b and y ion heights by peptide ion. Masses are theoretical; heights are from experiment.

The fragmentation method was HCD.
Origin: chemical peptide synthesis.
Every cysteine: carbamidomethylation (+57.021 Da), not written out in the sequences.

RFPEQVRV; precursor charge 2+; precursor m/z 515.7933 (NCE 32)
118.086	17	y1
265.640	3	b4++
274.187	7	y2
304.177	32	b2
329.669	9	b5++
364.208	21	y6++
437.743	4	y7++
457.254	53	b7++
501.314	33	y4
530.272	58	b4
630.357	12	y5
658.331	63	b5
727.410	100	y6
757.399	32	b6
874.478	66	y7
913.500	6	b7

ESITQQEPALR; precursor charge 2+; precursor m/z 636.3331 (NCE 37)
175.119	23	y1
217.082	18	b2
288.203	5	y2
330.166	3	b3
359.240	4	y3
431.214	3	b4
456.293	100	y4
585.336	29	y5
713.394	56	y6
841.453	34	y7
942.500	56	y8
1055.584	5	y9

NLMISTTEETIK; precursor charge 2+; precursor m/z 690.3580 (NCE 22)
147.113	4	y1
228.134	58	b2
260.197	2	y2
359.175	64	b3
361.245	3	y3
472.259	27	b4
490.287	2	y4
559.291	6	b5
576.794	12	y10++
619.330	4	y5
633.336	4	y11++
720.377	9	y6
821.425	16	y7
890.429	2	b8
908.457	100	y8
1019.471	1	b9
1021.541	86	y9
1152.582	83	y10

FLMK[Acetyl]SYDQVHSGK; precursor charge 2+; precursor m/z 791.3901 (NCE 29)
147.113	3	y1
204.134	8	y2
261.160	59	b2
291.166	24	y3
392.200	5	b3
428.225	39	y4
527.294	10	y5
562.306	9	b4
595.794	22	y10++
649.338	2	b5
655.352	13	y6
661.314	52	y11++
717.856	9	y12++
770.379	21	y7
933.442	28	y8
1020.474	100	y9
1154.555	3	b9
1190.580	44	y10
1291.614	7	b10
1321.620	34	y11
1378.646	6	b11

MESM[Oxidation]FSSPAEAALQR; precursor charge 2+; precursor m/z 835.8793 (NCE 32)
175.119	9	y1
261.090	14	b2
303.178	7	y2
348.122	11	b3
416.262	9	y3
428.238	2	y8++
471.754	1	y9++
487.299	9	y4
495.158	8	b4
558.336	18	y5
642.226	3	b5
687.378	8	y6
758.416	6	y7
816.290	1	b7
855.468	100	y8
942.500	52	y9
1029.532	73	y10
1176.601	45	y11
1323.636	3	y12
1410.668	4	y13

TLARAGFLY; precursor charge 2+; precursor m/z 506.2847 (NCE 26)
182.081	65	y1
215.139	17	b2
295.165	17	y2
359.206	7	b7++
415.748	7	b8++
442.277	4	b4
455.761	1	y8++
513.314	2	b5
570.336	5	b6
717.404	71	b7
726.393	4	y6
797.430	69	y7
830.488	100	b8
910.515	3	y8

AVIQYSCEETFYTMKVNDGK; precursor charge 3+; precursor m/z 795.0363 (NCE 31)
147.113	27	y1
171.113	83	b2
204.134	57	y2
284.197	29	b3
319.161	19	y3
433.204	40	y4
532.273	37	y5
652.321	10	y11++
660.367	40	y6
716.842	10	y12++
781.364	23	y13++
791.408	21	y7
861.379	44	y14++
892.456	63	y8
904.895	86	y15++
986.427	100	y16++
1050.456	30	y17++
1055.519	57	y9
1106.998	11	y18++
1202.587	38	y10
1303.635	31	y11
1432.678	10	y12

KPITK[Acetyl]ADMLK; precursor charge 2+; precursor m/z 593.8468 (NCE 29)
147.113	44	y1
226.155	15	b2
260.197	16	y2
339.239	16	b3
391.237	27	y3
398.732	11	b7++
440.287	4	b4
464.252	1	b8++
481.273	3	y8++
506.264	6	y4
520.794	8	b9++
529.799	86	y9++
577.301	11	y5
610.392	4	b5
681.429	3	b6
747.407	13	y6
796.456	31	b7
848.455	52	y7
927.497	31	b8
961.539	38	y8
1040.581	30	b9
1058.591	100	y9

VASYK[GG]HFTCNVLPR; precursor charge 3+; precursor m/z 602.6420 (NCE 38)
171.113	43	b2
175.119	37	y1
258.145	13	b3
272.172	50	y2
385.256	37	y3
484.324	24	y4
572.290	33	y9++
598.367	32	y5
693.359	24	y10++
758.398	36	y6
774.891	7	y11++
816.404	6	b13++
818.407	13	y12++
853.925	6	y13++
859.445	82	y7
1006.514	100	y8
1143.573	89	y9
1385.711	6	y10

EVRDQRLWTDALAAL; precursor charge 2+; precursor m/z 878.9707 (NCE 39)
132.102	11	y1
203.139	11	y2
229.118	5	b2
385.219	9	b3
500.246	36	b4
542.288	3	b8++
592.812	5	b9++
628.305	11	b5
650.326	100	b10++
685.844	18	b11++
742.386	18	b12++
777.905	8	b13++
813.423	5	b14++
814.449	10	y14++
1257.695	12	y11
1372.722	6	y12

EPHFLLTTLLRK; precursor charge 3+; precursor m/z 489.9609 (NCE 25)
147.113	9	y1
208.653	2	y3++
227.103	9	b2
265.195	21	y4++
303.214	9	y2
315.719	45	y5++
364.162	4	b3
366.242	51	y6++
369.203	2	b6++
416.298	89	y3
422.784	9	y7++
479.326	13	y8++
511.230	2	b4
529.382	81	y4
552.861	36	y9++
621.390	70	y10++
624.314	11	b5
630.430	100	y5
661.385	8	b11++
669.916	4	y11++
731.477	55	y6
737.398	11	b6
838.446	4	b7
844.561	6	y7
957.646	4	y8

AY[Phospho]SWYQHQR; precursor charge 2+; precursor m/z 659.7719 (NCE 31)
175.119	24	y1
303.178	36	y2
315.074	76	b2
366.183	6	y5++
402.106	58	b3
440.236	56	y3
459.222	15	y6++
502.738	50	y7++
568.295	68	y4
588.185	11	b4
624.253	21	y8++
731.358	100	y5
751.249	4	b5
879.307	2	b6
917.438	38	y6
1004.470	62	y7
1016.366	5	b7
1144.425	4	b8
1247.499	2	y8

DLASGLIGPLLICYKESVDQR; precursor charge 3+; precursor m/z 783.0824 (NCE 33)
175.119	31	y1
229.118	57	b2
300.155	24	b3
303.178	65	y2
387.187	5	b4
444.209	12	b5
557.293	20	b6
604.305	13	y5
649.314	5	y10++
733.348	17	y6
810.924	35	y13++
839.435	100	y14++
861.442	14	y7
895.977	34	y15++
952.519	7	y16++
981.030	20	y17++
1024.506	23	y8
1184.536	37	y9
1297.620	23	y10
1410.705	6	y11

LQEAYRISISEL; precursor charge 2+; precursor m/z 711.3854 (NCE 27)
132.102	10	y1
242.150	97	b2
261.145	16	y2
348.177	34	y3
371.193	18	b3
442.230	11	b4
481.259	11	b8++
537.801	10	b9++
581.317	12	b10++
645.838	25	b11++
654.843	9	y11++
761.394	10	b6
817.478	9	y7
874.478	14	b7
961.510	13	b8
980.541	21	y8
1051.578	30	y9
1074.594	42	b9
1161.626	27	b10
1180.621	100	y10